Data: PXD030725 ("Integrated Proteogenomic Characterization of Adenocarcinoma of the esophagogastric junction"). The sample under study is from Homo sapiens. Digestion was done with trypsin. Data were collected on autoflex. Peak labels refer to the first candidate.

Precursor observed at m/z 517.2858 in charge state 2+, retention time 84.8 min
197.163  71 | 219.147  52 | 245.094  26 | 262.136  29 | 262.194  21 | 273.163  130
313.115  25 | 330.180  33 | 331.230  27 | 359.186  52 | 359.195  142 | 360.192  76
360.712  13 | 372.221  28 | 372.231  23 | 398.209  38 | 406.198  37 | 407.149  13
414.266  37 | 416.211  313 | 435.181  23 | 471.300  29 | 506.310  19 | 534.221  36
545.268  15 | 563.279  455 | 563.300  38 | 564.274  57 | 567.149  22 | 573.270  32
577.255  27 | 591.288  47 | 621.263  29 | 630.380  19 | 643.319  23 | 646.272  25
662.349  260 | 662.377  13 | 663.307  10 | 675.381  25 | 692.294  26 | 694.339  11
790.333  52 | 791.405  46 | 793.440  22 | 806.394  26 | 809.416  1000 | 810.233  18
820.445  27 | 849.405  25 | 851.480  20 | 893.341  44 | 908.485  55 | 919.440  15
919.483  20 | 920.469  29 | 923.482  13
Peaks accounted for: y(7) 809.416 | y(5) 563.279 | y(4) 416.211 | y(6) 662.349 | y(3) 359.195 | a(2) 197.163 | y(8) 908.485 | y(7)-H2O 791.405 | y(4)-H2O 398.209 | y(2) 262.136 | b(4) 471.300 | b(6) 675.381 | b(3) 372.231 | y(5)-H2O 545.268
Proposed sequence: [Delta:H(2)C(2)]-VVFVFGPDK, good
Mods: an acetaldehyde adduct on the N-terminus
Calculated monoisotopic mass: 1032.5644 Da
Error: -7.1 ppm
Intensity explained: 65%
Protein: Peroxiredoxin-6 (PRDX6, P30041)
Position in protein: 133-141
Protein's organism: Homo sapiens
Order not fixed by the main ion series: D8-K9